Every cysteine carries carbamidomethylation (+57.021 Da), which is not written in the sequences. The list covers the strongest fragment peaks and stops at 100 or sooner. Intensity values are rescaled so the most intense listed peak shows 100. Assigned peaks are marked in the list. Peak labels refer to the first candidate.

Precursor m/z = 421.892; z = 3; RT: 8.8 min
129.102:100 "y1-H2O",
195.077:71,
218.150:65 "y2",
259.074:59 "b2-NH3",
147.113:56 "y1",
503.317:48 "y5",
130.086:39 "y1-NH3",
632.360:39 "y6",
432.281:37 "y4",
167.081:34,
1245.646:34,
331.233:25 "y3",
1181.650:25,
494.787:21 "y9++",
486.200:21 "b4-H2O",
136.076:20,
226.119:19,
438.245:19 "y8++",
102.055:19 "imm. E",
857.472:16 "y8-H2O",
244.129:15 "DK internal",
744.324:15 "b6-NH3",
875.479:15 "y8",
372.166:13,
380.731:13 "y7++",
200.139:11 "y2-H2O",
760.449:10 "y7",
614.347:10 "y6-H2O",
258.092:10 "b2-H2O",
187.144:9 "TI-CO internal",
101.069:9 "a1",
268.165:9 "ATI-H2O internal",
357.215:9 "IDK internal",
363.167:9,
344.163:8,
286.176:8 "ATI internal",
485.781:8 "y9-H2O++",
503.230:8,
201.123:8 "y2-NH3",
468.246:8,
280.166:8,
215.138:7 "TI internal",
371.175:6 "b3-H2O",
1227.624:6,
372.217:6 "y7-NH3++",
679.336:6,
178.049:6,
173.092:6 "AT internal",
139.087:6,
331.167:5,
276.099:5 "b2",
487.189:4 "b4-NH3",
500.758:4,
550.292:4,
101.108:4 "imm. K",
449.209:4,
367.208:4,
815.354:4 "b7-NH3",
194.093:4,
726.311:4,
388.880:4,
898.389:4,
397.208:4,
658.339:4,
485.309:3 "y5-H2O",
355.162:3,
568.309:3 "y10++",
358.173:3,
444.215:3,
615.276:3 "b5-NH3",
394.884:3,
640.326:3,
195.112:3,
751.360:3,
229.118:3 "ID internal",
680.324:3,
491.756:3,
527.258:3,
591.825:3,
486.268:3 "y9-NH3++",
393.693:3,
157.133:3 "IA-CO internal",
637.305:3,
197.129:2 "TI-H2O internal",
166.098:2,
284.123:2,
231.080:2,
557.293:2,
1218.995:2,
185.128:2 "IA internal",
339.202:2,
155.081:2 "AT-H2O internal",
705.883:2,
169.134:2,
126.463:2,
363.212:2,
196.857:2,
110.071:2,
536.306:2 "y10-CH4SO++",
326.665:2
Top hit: QM(ox)IDKEATIAK - 99%
Modifications: oxidation on M2
Elemental formula: C53H94N14O19S
Theoretical neutral mass: 1262.6540 Da
Observed mass: 1262.654 Da
Residues the ladder does not order: none

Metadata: Taxon: Sordaria macrospora. Experimental condition: strain: R19027 (wild type); genotype: wild type; genome: PRJNA391581; material: mycelium; time: 7 days; medium: BMM liquid medium; method: trypsin digestion, pH 8. Proteins were cut into peptides with trypsin.